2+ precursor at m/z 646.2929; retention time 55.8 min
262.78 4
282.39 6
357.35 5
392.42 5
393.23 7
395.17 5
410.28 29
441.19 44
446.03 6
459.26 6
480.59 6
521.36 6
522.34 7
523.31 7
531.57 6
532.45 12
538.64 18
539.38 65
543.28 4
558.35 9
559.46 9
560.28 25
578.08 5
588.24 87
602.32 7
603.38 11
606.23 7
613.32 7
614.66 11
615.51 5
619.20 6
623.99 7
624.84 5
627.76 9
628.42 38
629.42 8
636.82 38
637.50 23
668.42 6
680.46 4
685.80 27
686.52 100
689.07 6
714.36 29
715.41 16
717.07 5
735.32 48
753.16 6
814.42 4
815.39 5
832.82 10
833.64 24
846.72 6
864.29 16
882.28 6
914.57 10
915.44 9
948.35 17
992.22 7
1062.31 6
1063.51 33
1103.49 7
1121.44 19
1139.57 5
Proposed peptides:
1. EVDDFFEQEK[+6.0201] - 99%
Mods: a heavy SILAC label on K10
Calculated monoisotopic mass: 1290.5711 Da
Precursor error: +0.1 ppm
Share of listed intensity explained: 60%
Bond coverage: 8 of 9
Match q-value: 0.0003
Source protein: Sorting nexin-5 (Snx5, Q9D8U8)
Residues: 204-213
Species: Mus musculus
Precursor neutral mass: 1290.571 Da
Residues the ladder does not order: E1-V2
Identified fragments: 282.39 -> y2, 392.42 -> y3-H2O, 393.23 -> y3-NH3, 410.28 -> y3, 441.19 -> b4-H2O, 459.26 -> b4, 521.36 -> y4-H2O, 522.34 -> y4-NH3, 532.45 -> y8++, 539.38 -> y4, 588.24 -> b5-H2O, 606.23 -> b5, 636.82 -> prec-H2O++, 668.42 -> y5-H2O, 686.52 -> y5, 735.32 -> b6-H2O, 815.39 -> y6-H2O, 833.64 -> y6, 864.29 -> b7-H2O, 882.28 -> b7, 948.35 -> y7, 1063.51 -> y8, 1121.44 -> b9-H2O, 1139.57 -> b9

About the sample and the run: The sample is from Mus musculus. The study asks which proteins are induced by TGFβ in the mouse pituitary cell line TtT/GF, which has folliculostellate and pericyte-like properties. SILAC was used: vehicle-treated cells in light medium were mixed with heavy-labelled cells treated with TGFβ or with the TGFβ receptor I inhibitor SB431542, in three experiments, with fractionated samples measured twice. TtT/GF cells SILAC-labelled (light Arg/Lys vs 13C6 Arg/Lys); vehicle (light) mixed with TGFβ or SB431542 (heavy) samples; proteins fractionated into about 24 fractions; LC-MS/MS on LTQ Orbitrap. The protease here was trypsin. Recorded on LTQ Orbitrap. Fragment tolerance: 0.5 m/z.